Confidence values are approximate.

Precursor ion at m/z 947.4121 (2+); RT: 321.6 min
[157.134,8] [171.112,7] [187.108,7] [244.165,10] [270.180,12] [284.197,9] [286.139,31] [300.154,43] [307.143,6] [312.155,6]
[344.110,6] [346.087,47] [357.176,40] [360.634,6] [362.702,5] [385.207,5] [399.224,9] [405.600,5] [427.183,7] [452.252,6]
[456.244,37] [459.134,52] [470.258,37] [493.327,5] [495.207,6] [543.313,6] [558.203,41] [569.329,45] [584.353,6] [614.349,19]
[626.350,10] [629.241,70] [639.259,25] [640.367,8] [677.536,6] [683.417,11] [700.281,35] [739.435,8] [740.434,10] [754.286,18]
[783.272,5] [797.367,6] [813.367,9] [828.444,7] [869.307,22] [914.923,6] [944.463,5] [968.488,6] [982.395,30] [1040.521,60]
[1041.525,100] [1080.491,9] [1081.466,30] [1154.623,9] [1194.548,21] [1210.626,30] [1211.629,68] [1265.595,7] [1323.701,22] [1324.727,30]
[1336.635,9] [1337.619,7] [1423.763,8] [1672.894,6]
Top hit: HC[+57.0215]KFDFVM[+15.9949]NHTGPC[+57.0215]K
How sure: 60%
Measured neutral mass: 1892.810 Da
Annotated peaks:
[157.134,8][unassigned] [171.112,7][unassigned] [187.108,7][unassigned] [244.165,10][unassigned] [270.180,12][unassigned] [284.197,9][unassigned] [286.139,31][unassigned] [300.154,43][unassigned] [307.143,6][y2] [312.155,6][unassigned]
[344.110,6][unassigned] [346.087,47][unassigned] [357.176,40][unassigned] [360.634,6][unassigned] [362.702,5][unassigned] [385.207,5][unassigned] [399.224,9][unassigned] [405.600,5][unassigned] [427.183,7][unassigned] [452.252,6][unassigned]
[456.244,37][unassigned] [459.134,52][unassigned] [470.258,37][unassigned] [493.327,5][unassigned] [495.207,6][unassigned] [543.313,6][unassigned] [558.203,41][unassigned] [569.329,45][unassigned] [584.353,6][unassigned] [614.349,19][unassigned]
[626.350,10][unassigned] [629.241,70][unassigned] [639.259,25][unassigned] [640.367,8][unassigned] [677.536,6][unassigned] [683.417,11][unassigned] [700.281,35][unassigned] [739.435,8][unassigned] [740.434,10][unassigned] [754.286,18][unassigned]
[783.272,5][unassigned] [797.367,6][unassigned] [813.367,9][y7] [828.444,7][unassigned] [869.307,22][unassigned] [914.923,6][unassigned] [944.463,5][unassigned] [968.488,6][unassigned] [982.395,30][unassigned] [1040.521,60][unassigned]
[1041.525,100][unassigned] [1080.491,9][unassigned] [1081.466,30][b8] [1154.623,9][unassigned] [1194.548,21][unassigned] [1210.626,30][unassigned] [1211.629,68][unassigned] [1265.595,7][unassigned] [1323.701,22][unassigned] [1324.727,30][unassigned]
[1336.635,9][unassigned] [1337.619,7][unassigned] [1423.763,8][unassigned] [1672.894,6][unassigned]
Likely co-fragmented peptide: IADVAVIGIPDVDAGELPK, 2+, precursor 946.52. Ions: 244.165 [y2]; 300.154 [b3]; 399.224 [b4]; 470.258 [b5]; 543.313 [y5]; 569.329 [b6]; 614.349 [y6]; 739.435 [b8]; 828.444 [y8]; 1040.521 [y10]; 1210.626 [y12]

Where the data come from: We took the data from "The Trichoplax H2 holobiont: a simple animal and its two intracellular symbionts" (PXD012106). Biological source: Trichoplax sp. H2. Sample conditions: material: whole animals. enzyme=trypsin. Note that the data were acquired on Q Exactive with HCD fragmentation.